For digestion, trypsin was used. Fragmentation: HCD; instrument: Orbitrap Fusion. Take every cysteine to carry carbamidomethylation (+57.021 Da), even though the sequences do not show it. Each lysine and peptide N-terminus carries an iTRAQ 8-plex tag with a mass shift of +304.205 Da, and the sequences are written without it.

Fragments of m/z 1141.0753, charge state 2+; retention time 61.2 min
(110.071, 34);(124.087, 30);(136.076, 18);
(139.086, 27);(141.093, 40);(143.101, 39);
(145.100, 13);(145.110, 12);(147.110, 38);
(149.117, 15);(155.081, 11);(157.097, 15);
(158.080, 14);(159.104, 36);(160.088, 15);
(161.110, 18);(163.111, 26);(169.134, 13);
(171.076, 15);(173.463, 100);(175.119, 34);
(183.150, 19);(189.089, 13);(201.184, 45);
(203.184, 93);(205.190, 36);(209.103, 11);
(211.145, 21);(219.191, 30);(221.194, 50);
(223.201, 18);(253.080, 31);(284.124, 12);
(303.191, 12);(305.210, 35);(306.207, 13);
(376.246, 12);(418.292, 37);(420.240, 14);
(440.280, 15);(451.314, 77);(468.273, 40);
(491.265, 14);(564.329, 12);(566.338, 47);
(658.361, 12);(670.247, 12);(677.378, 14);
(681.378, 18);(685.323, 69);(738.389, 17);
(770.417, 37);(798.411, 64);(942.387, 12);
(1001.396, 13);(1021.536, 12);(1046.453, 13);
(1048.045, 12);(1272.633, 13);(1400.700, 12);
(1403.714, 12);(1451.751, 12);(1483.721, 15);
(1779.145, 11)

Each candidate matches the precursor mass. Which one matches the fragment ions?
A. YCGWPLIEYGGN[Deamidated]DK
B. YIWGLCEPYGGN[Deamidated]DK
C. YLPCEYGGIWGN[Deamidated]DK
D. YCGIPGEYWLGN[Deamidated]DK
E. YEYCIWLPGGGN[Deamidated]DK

D

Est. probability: 0.99
Ions assigned: imm(Y) = 136.076; PGE internal = 284.124; whole tag = 305.210; a1 = 440.280; y1 = 451.314; b1 = 468.273; y2 = 566.338; y3 = 681.378; b3 = 685.323; y4 = 738.389; a4 = 770.417; b4 = 798.411; y10 = 1483.721